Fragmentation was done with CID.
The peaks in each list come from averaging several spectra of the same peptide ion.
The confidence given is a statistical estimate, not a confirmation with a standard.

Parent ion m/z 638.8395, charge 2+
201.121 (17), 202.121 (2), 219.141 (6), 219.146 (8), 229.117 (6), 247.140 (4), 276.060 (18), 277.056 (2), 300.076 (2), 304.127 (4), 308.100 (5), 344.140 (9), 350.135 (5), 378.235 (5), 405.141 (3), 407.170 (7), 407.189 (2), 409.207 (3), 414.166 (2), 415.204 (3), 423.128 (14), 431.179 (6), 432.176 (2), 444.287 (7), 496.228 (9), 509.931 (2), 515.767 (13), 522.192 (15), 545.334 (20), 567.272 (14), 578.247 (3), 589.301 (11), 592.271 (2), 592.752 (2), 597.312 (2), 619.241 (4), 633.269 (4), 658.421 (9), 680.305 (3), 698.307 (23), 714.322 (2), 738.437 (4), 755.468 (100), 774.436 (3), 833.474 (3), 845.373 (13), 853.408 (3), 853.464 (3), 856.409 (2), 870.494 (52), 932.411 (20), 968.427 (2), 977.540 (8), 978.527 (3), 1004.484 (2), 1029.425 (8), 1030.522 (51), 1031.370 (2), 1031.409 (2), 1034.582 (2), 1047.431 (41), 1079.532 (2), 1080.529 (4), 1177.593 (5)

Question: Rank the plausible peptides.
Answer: VFC[Carbamidomethyl]DPITGLVR
Estimated probability: 0.99

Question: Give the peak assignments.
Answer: 755.47 = y7; 870.49 = y8; 1030.52 = y9; 545.33 = y5; 276.06 = internal C[Carbamidomethyl]D; 522.19 = b4; 423.13 = internal FC[Carbamidomethyl]D; 515.77 = y9^2+; 589.30 = y10^2+; 658.42 = y6; 219.15 = a2; 407.17 = b3; 444.29 = y4; 378.24 = y7^2+; 308.10 = internal FC[Carbamidomethyl]; 1177.59 = y10; 247.14 = b2; 738.44 = y7-17; 619.24 = b5; 853.46 = y8-17; 714.32 = b6-18

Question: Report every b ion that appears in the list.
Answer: b2, b3, b4 and b5.

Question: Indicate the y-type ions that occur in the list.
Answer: y4, y5, y6, y7, y8, y9 and y10.

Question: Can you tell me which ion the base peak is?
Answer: m/z 755.468 is identified as y7, representing the last 7 residues (PITGLVR), charge 1+.

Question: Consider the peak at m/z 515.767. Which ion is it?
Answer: The peak at m/z 515.767 comes from y9^2+, that is, the last 9 residues (CDPITGLVR), charge 2+.